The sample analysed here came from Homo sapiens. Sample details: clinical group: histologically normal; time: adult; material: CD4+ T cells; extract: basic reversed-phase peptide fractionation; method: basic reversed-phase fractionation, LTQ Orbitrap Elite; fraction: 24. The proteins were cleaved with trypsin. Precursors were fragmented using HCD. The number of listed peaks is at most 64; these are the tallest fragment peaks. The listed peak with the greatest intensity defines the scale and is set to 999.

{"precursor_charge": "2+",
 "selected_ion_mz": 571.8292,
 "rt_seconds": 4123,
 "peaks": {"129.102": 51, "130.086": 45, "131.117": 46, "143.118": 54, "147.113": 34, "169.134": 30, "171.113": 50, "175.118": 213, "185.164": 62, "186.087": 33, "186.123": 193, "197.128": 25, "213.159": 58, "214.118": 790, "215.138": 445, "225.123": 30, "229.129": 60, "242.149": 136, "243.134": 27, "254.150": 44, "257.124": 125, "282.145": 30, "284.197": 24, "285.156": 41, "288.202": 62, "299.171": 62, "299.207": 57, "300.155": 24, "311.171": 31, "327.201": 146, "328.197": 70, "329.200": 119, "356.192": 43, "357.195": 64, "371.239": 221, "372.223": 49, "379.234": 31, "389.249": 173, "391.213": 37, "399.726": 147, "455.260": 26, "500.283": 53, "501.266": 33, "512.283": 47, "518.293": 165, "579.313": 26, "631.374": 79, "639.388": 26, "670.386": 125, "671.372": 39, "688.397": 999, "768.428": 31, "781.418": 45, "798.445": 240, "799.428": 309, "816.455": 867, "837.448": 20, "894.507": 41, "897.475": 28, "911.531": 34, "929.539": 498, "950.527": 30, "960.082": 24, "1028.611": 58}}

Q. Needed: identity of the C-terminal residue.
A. Arginine [R].

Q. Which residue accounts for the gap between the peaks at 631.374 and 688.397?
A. The gap equals 57.023 and corresponds to glycine (G), which has a residue mass of 57.021.

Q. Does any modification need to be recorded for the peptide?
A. Yes. Modification(s): carbamylation on the N-terminus.

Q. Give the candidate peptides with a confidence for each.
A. (carb)-AVIQGLETLR
P(correct): 99%
Close rivals: none close

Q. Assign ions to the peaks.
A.
y1 +R 175.12
y2 +L 288.20
y3 +T 389.25
y4 +E 518.29
y5 +L 631.37
y6 +G 688.40
y7 +Q 816.46
y8 +I 929.54
y9 +V 1028.61
b2 +(carb)-AV 214.12
b3 +I 327.20
b4 +Q 455.26
b5 +G 512.28
y3-H2O 371.24
y3-NH3 372.22
y4-H2O 500.28
y4-NH3 501.27
y6-H2O 670.39
y6-NH3 671.37
y7-H2O 798.45
y7-NH3 799.43
y7-H2O(2+) 399.73
y8-H2O 911.53
b8-H2O 837.45
b9-H2O 950.53
a2 186.12
a3 299.21
internal GL-CO 143.12
internal GL 171.11
internal VI-CO 185.16
internal QG 186.09
internal TL-H2O 197.13
internal VI 213.16
internal TL 215.14
internal LE-H2O 225.12
internal IQ 242.15
internal LE 243.13
internal GLE-H2O 282.15
internal IQG 299.17
internal GLE 300.16

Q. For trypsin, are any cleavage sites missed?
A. Zero.

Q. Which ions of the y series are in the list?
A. y1, y2, y3, y4, y5, y6, y7, y8 and y9.

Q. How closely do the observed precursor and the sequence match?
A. By calculation the m/z is 571.8300, which means an error of -1.5 ppm.